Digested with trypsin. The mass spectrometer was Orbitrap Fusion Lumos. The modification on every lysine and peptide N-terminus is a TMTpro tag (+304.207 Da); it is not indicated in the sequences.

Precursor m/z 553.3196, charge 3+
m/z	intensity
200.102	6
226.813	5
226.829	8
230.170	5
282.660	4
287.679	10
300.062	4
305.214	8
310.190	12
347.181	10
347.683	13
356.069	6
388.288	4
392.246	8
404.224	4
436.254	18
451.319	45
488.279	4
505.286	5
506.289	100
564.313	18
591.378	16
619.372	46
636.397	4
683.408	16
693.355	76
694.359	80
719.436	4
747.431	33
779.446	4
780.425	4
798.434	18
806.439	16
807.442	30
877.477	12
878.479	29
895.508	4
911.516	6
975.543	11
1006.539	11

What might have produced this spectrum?
SNLQLDMTK (99%)

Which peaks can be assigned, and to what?
tag ion at 305.214; b1 at 392.246; y1 at 451.319; b2-H2O at 488.279; b2 at 506.289; a3 at 591.378; b3 at 619.372; y3 at 683.408; a4 at 719.436; b4 at 747.431; y4-H2O at 780.425; y4 at 798.434; y5 at 911.516; b6 at 975.543